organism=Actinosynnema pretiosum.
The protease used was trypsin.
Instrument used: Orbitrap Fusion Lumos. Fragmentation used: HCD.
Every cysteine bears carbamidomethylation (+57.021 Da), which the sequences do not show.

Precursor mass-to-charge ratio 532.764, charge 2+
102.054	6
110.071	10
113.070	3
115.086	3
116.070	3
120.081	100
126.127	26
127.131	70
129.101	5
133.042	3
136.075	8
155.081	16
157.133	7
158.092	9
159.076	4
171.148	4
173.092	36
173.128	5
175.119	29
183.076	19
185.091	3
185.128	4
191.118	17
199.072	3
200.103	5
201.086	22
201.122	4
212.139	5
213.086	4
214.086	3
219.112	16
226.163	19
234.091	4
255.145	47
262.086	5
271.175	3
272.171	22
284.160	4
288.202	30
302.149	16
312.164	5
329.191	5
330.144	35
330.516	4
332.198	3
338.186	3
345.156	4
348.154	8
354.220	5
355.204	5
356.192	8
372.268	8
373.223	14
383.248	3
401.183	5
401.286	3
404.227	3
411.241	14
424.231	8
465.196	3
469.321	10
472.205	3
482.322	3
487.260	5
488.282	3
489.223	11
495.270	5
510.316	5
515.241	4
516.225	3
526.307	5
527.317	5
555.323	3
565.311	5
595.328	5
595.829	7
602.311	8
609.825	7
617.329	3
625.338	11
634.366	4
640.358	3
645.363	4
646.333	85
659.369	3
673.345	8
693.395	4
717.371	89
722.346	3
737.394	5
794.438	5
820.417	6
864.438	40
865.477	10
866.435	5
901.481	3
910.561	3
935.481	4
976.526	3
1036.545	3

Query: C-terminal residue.
Arginine (R).

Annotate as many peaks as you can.
y1 175.119
y2 272.171
y3 373.223
y5 646.333
y6 717.371
y7 864.438
y8 935.481
b2 201.086
b3 348.154
y1-NH3 158.092
y2-NH3 255.145
y3-H2O 355.204
y3-NH3 356.192
y4-H2O 515.241
y4-NH3 516.225
b2-H2O 183.076
b3-H2O 330.144
b4-H2O 401.183
a1 102.054
a2 173.092
int. AI-CO 157.133
int. AI 185.128
int. AF-CO 191.118
int. AF 219.112
int. CT-CO 234.091
int. CT 262.086
int. FAI 332.198
int. AIC 345.156
imm F 120.081
imm C(cam) 133.042

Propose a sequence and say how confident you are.
EAFAICTPR, 99%

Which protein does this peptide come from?
ABC transporter family substrate-binding protein (KCV87_16775, A0AA45LCH9), residues 369 to 377.

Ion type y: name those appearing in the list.
y1, y2, y3, y5, y6, y7 and y8.

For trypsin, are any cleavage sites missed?
There are none.